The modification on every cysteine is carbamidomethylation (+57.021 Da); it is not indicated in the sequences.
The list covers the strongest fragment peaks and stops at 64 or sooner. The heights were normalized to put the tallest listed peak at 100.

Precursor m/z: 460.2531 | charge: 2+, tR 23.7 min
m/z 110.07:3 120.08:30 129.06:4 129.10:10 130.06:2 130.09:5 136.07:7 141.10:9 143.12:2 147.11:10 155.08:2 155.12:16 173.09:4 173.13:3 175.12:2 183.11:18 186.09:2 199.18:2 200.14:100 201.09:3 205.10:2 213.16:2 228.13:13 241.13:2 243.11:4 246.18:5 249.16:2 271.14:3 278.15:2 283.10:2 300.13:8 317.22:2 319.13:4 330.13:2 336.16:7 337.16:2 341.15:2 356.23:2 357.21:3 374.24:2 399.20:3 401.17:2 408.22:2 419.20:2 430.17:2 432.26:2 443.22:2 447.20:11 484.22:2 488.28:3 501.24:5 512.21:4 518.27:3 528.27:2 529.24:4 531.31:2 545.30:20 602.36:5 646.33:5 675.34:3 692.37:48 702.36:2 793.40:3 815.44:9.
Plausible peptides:
#1 NIFGNQVK - confident, 99%
Calculated monoisotopic mass: 918.4923 Da | Precursor mass error: -0.7 ppm | Cleavages seen: 6 of 7 | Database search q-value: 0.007 | Residues whose order the peaks leave open: N1-I2
Matched peaks:
120.08 immonium F
129.10 y(1)-H2O+
130.09 y(1)-NH3+
147.11 y(1)+
200.14 a(2)+
205.10 internal FG
228.13 b(2)+
243.11 internal NQ
246.18 y(2)+
300.13 internal GNQ
356.23 y(3)-H2O+
357.21 y(3)-NH3+
374.24 y(3)+
399.20 internal GNQV
447.20 internal FGNQ
488.28 y(4)+
528.27 y(5)-NH3+
529.24 b(5)-NH3+
545.30 y(5)+
675.34 y(6)-NH3+
692.37 y(6)+

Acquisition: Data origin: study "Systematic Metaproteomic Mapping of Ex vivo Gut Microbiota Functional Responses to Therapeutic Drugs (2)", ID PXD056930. The sample: organism: human gut metagenome; material: feces (ex vivo cultured gut microbiota). The digesting enzyme was trypsin. Spectra were acquired by HCD fragmentation; the instrument was Orbitrap Exploris 480.